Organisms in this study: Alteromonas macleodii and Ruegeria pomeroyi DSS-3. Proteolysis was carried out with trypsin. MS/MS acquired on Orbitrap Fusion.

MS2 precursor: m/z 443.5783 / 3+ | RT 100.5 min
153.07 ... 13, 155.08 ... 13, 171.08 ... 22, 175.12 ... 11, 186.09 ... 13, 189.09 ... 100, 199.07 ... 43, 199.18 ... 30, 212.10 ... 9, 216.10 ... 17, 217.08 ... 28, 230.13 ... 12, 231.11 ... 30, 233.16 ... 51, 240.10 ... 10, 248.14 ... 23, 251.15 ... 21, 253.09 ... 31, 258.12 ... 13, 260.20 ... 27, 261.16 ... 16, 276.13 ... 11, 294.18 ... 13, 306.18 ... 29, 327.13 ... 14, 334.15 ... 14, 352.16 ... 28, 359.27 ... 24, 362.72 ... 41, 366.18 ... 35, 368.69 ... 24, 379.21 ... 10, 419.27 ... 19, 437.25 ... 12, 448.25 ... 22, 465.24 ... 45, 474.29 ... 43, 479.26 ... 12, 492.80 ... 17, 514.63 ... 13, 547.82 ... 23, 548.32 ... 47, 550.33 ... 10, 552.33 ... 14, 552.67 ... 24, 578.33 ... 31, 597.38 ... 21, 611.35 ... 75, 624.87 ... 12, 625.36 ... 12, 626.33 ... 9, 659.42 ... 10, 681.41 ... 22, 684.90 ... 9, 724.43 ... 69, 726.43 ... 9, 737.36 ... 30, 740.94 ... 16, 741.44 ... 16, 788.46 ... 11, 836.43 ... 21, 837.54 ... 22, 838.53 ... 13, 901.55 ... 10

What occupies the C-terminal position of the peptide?
That is lysine (K).

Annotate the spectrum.
260.20 y2+ | 359.27 y3+ | 474.29 y4+ | 611.35 y5+ | 306.18 y5++ | 724.43 y6+ | 362.72 y6++ | 419.27 y7++ | 492.80 y8++ | 217.08 b2+ | 547.82 y9-H2O++ | 548.32 y9-NH3++ | 199.07 b2-H2O+ | 327.13 b3-H2O+ | 189.09 a2+ | 233.16 internal FI-CO | 248.14 internal QF-CO | 251.15 internal LH | 253.09 internal HD | 261.16 internal FI | 276.13 internal QF | 352.16 internal HDV | 366.18 internal LHD | 465.24 internal LHDV | 479.26 internal ILHD

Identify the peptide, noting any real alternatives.
DTQFILHDVLK
Conf.: 0.99
Alternatives: none